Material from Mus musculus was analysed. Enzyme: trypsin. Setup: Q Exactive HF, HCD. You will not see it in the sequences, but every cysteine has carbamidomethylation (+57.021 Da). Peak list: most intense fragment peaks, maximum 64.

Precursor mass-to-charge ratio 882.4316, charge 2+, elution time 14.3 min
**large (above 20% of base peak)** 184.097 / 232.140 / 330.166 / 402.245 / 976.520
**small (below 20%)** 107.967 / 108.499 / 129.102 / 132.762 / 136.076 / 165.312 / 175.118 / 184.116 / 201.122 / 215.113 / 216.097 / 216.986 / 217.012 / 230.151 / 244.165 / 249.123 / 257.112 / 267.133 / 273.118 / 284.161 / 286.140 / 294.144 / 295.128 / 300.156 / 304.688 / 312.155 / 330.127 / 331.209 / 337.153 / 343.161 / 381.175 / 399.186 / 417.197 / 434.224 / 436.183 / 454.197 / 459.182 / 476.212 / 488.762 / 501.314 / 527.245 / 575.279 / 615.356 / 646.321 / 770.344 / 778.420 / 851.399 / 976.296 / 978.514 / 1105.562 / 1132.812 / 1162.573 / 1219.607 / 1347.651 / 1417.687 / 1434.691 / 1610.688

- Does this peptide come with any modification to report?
  Yes, namely succinylation on K2.

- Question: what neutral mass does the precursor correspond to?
  1762.849 Da, obtained as 2 × (m/z − 1.00728).

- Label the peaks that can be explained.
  {"136.076": "immonium Y", "175.118": "y1", "215.113": "y2-NH3", "216.097": "SQ internal", "232.140": "y2", "273.118": "SQG internal", "312.155": "b2-H2O", "330.166": "b2", "331.209": "y3", "399.186": "b3-H2O", "402.245": "y4", "417.197": "b3", "476.212": "PTYN internal", "488.762": "y9++", "501.314": "y5", "527.245": "b4-H2O", "575.279": "PTYNV internal", "615.356": "y6", "646.321": "PTYNVA internal", "778.420": "y7", "976.520": "y9", "1105.562": "y10", "1162.573": "y11", "1219.607": "y12", "1347.651": "y13", "1434.691": "y14"}

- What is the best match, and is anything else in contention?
  TK(succ)SQGGEPTYNVAVGR
Assignment confidence: very high

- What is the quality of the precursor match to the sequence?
  The deviation from the calculated m/z of 882.4316 is 0.0 ppm.

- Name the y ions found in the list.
  y1, y2, y3, y4, y5, y6, y7, y9, y10, y11, y12, y13 and y14.

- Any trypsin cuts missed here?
  None present.